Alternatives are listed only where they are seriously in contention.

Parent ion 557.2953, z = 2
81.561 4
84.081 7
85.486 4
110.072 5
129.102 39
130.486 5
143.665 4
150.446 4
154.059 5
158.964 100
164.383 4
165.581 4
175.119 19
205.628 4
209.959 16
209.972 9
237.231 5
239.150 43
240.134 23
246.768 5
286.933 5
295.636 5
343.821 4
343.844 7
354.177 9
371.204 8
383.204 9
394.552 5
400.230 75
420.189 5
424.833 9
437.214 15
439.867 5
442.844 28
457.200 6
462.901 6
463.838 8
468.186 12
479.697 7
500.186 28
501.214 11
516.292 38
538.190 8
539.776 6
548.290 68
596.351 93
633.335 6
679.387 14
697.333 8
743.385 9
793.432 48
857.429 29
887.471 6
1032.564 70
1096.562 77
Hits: {"QKNM[+15.9949]PVPQR": "99%"}
Modified residues: oxidation on M4
Mass error: -0.0 ppm
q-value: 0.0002
Protein's organism: Nitrososphaera viennensis
Order taken from the database: Q1-K2, P5-V6, P7-Q8
Identified fragments:
mz,ion
84.081,Imm-K-NH3
175.119,y1
239.150,b2-H2O
240.134,b2-NH3
354.177,b3-NH3
371.204,b3
383.204,y3-NH3
400.230,y3
501.214,b4-NH3
548.290,precursor-H2O²⁺
596.351,y5
679.387,y6-CH4SO
697.333,b6-NH3
743.385,y6
793.432,y7-CH4SO
857.429,y7

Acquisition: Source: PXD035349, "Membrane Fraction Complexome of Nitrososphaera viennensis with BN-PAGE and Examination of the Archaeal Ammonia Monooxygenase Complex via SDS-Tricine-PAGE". The origin of the sample is Nitrososphaera viennensis EN76. Peptides were produced with trypsin as the protease. The spectra were recorded on Q Exactive HF. Fragment peaks have been charge-reduced to 1+ wherever their charge could be determined.